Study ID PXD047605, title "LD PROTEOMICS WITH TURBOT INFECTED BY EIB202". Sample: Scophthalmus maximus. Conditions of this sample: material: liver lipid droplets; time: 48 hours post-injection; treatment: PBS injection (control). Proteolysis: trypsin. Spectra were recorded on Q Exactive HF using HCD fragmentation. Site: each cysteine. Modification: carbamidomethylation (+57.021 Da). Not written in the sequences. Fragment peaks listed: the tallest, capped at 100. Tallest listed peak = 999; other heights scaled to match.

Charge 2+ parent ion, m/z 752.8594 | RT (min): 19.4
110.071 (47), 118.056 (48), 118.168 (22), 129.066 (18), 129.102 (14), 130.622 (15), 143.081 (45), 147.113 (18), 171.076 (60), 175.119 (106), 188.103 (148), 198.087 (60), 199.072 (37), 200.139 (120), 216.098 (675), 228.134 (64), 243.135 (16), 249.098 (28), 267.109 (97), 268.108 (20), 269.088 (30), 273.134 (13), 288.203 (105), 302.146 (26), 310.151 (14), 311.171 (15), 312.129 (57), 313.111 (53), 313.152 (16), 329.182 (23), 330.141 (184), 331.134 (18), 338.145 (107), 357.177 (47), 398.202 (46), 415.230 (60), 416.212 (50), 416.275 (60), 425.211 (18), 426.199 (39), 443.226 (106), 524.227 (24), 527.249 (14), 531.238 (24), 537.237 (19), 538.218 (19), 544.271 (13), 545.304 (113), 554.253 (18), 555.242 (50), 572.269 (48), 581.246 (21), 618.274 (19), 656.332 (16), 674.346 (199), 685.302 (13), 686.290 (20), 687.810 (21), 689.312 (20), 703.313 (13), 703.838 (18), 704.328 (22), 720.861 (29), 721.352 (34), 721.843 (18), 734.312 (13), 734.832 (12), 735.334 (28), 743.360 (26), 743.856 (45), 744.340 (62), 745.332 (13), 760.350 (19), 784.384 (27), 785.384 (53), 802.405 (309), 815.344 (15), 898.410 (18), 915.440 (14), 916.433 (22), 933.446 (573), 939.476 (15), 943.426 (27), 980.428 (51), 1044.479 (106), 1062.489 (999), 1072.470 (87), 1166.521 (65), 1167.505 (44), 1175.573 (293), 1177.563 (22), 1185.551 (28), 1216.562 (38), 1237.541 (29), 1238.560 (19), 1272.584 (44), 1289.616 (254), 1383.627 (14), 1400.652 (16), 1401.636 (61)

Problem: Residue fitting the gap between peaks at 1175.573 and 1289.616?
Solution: Peak-to-peak difference 114.043; matches asparagine (N), residue mass 114.043.

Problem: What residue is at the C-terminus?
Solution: It is arginine (R).

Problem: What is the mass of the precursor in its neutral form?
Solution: The neutral mass is 1503.704 Da, from (m/z − 1.00728) × 2.

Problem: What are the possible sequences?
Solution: NTNIEMQEEQLR
Probability: 99%

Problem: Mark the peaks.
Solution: 175.119: y1; 188.103: a2; 198.087: b2-H2O; 199.072: b2-NH3; 200.139: internal NI-CO; 216.098: b2; 228.134: internal NI; 243.135: internal IE; 288.203: y2; 302.146: a3; 311.171: internal TNI-H2O; 312.129: b3-H2O; 313.111: b3-NH3; 329.182: internal TNI; 330.141: b3; 357.177: internal NIE; 415.230: a4; 425.211: b4-H2O; 426.199: b4-NH3; 443.226: b4; 544.271: a5; 545.304: y4; 554.253: b5-H2O; 555.242: b5-NH3; 572.269: b5; 656.332: y5-H2O; 674.346: y5; 685.302: b6-H2O; 703.313: b6; 743.856: precursor-H2O²⁺; 744.340: precursor-NH3²⁺; 785.384: y6-NH3; 802.405: y6; 915.440: y7-H2O; 933.446: y7; 1044.479: y8-H2O; 1062.489: y8; 1175.573: y9; 1272.584: y10-NH3; 1289.616: y10